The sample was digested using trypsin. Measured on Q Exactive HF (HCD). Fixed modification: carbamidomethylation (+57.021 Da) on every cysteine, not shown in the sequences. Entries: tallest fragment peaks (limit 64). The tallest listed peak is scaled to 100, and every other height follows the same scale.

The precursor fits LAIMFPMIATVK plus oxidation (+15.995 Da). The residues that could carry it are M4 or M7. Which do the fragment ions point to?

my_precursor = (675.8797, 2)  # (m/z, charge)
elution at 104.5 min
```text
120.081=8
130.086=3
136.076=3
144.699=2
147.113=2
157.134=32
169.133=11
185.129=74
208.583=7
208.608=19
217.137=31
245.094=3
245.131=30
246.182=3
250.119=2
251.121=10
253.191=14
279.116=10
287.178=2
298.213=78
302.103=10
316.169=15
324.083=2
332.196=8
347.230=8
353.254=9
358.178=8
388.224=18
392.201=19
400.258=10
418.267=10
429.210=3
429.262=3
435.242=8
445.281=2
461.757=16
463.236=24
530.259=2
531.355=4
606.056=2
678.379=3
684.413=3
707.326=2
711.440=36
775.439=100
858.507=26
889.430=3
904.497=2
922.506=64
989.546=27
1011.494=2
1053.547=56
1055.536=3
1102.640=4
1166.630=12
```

Modified at M7: LAIMFPM(ox)IATVK. Modification at M7 explains y7²⁺ at 388.224, y7 at 775.439 and y8 at 922.506; modification at M4 does not.

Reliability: 0.99
Peaks accounted for:
m/z 120.081: imm(F)
m/z 130.086: y1-NH3
m/z 147.113: y1
m/z 157.134: a2
m/z 185.129: b2
m/z 217.137: int(IM-CO)
m/z 245.094: int(PM(ox))
m/z 245.131: int(IM)
m/z 246.182: y2
m/z 251.121: int(MF-CO)
m/z 279.116: int(MF)
m/z 298.213: b3
m/z 316.169: int(AIM)
m/z 347.230: y3
m/z 358.178: int(PM(ox)I)
m/z 388.224: y7²⁺
m/z 392.201: int(IMF)
m/z 400.258: y4-H2O
m/z 418.267: y4
m/z 461.757: y8²⁺
m/z 463.236: int(AIMF)
m/z 531.355: y5
m/z 711.440: y7-CH4SO
m/z 775.439: y7
m/z 858.507: y8-CH4SO
m/z 904.497: y8-H2O
m/z 922.506: y8
m/z 989.546: y9-CH4SO
m/z 1053.547: y9
m/z 1102.640: y10-CH4SO
m/z 1166.630: y10